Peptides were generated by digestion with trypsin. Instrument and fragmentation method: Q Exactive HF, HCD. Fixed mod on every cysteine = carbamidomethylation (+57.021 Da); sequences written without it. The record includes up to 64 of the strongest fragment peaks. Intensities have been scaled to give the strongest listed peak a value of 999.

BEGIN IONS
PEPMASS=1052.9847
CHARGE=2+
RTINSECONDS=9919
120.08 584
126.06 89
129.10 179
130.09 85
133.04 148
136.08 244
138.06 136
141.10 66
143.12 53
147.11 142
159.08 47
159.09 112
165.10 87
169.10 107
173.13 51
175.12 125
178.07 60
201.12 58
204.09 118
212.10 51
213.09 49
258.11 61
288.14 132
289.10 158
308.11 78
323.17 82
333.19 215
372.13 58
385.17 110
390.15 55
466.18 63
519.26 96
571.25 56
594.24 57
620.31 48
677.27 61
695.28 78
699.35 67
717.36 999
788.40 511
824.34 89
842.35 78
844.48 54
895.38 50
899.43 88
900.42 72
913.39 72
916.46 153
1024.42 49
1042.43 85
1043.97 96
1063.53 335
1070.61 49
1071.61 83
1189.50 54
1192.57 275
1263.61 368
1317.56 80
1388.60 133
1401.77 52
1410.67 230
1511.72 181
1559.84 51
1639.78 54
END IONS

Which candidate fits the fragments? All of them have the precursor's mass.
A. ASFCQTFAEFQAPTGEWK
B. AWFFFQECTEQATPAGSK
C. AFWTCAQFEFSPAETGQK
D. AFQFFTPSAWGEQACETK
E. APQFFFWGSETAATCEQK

ASFCQTFAEFQAPTGEWK, choice A. Per candidate, the matched b and y ions number 24 for A, 1 for B, 1 for C, 1 for D and 2 for E.

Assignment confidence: 0.99
Identified fragments:
ion	m/z
imm F	120.08
y1-H2O	129.10
y1-NH3	130.09
imm C(cam)	133.04
internal-AP-CO	141.10
y1	147.11
b2	159.08
imm W	159.09
internal-AP	169.10
b3-H2O	288.14
internal-CQ	289.10
internal-FC	308.11
y2	333.19
internal-CQT-H2O	372.13
internal-PTGE	385.17
internal-CQT	390.15
b4	466.18
y4	519.26
internal-PTGEW	571.25
b5	594.24
y5	620.31
b6-H2O	677.27
b6	695.28
y6-H2O	699.35
y6	717.36
y7	788.40
b7-H2O	824.34
b7	842.35
b8-H2O	895.38
y8-NH3	899.43
y15++	900.42
b8	913.39
y8	916.46
b9-H2O	1024.42
b9	1042.43
prec-H2O++	1043.97
y9	1063.53
b10	1189.50
y10	1192.57
y11	1263.61
b11	1317.56
b12	1388.60
y12	1410.67
y13	1511.72
y14	1639.78